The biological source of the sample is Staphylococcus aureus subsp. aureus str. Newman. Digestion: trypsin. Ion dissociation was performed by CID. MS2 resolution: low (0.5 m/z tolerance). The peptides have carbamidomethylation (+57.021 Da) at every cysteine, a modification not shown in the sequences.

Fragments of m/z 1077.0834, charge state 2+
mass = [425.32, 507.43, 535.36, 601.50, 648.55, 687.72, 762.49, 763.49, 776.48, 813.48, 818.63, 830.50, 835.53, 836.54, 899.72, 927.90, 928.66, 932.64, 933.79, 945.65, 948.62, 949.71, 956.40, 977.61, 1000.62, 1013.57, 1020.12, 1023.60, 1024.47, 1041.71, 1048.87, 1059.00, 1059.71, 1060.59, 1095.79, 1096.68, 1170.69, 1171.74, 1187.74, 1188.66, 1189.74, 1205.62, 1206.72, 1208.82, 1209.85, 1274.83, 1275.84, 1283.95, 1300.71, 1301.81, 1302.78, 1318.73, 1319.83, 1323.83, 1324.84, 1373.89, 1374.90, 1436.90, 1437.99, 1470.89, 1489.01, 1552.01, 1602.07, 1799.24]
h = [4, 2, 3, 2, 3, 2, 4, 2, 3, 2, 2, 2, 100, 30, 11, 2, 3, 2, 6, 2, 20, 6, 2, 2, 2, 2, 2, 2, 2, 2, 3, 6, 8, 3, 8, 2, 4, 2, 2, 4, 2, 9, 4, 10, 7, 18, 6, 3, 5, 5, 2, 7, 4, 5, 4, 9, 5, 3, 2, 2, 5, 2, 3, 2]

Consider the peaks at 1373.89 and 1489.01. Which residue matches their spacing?
Spacing 115.12 -> aspartate (D), residue mass 115.03.

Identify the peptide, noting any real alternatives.
1) QNLPVLDVPEDVVEEGVR[+10.0083]K[+8.0142] | 99%

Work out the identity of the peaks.
a_4 425.32, b_5-NH3 535.36, b_6-NH3 648.55, y_12(2+) 687.72, b_7-H2O 762.49, y_16(2+) 899.72, y_8 933.79, a_9 948.62, y_17(2+) 956.40, y_9 1048.87, y_11 1274.83, y_11 isotope 1275.84, b_12-H2O 1301.81, y_12 1373.89, y_12 isotope 1374.90, y_13-H2O 1470.89, y_13 1489.01, y_14 1602.07